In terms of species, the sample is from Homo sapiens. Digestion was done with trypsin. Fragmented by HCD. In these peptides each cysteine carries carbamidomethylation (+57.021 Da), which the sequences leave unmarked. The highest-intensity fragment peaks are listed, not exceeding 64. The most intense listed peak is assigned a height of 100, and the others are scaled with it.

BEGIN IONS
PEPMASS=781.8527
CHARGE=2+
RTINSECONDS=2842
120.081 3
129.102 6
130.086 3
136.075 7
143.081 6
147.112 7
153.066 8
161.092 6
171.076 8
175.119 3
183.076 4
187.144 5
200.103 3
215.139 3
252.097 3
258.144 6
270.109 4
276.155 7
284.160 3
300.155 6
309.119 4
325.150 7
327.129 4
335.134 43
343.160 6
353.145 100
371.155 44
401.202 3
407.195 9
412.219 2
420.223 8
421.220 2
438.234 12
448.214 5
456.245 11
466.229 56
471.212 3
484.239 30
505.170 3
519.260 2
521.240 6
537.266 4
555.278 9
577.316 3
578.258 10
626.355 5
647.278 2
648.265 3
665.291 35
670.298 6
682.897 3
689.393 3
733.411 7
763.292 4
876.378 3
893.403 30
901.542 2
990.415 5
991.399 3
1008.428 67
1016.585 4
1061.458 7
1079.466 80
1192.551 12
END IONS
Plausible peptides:
#1 [-17.0265]-QASTLADLDSGNMEK - 99%
Modifications: cyclisation to pyroglutamate on the N-terminus
Calculated monoisotopic mass: 1561.6930 Da
Organism: Homo sapiens
Measured neutral mass: 1561.691 Da
Order not fixed by the main ion series: Q1-A2, L8-D9
Annotated peaks: 129.102 -> y(1)-H2O; 130.086 -> y(1)-NH3; 147.112 -> y(1); 183.076 -> b(2); 187.144 -> int(TL-CO); 215.139 -> int(TL); 252.097 -> b(3)-H2O; 258.144 -> y(2)-H2O; 270.109 -> b(3); 276.155 -> y(2); 300.155 -> int(LAD); 343.160 -> a(4); 353.145 -> b(4)-H2O; 371.155 -> b(4); 401.202 -> int(TLAD); 407.195 -> y(3); 456.245 -> a(5); 466.229 -> b(5)-H2O; 484.239 -> b(5); 521.240 -> y(4); 537.266 -> b(6)-H2O; 555.278 -> b(6); 578.258 -> y(5); 647.278 -> y(6)-H2O; 648.265 -> y(6)-NH3; 665.291 -> y(6); 670.298 -> b(7); 763.292 -> y(7)-NH3; 876.378 -> y(8)-NH3; 893.403 -> y(8); 990.415 -> y(9)-H2O; 991.399 -> y(9)-NH3; 1008.428 -> y(9); 1061.458 -> y(10)-H2O; 1079.466 -> y(10); 1192.551 -> y(11)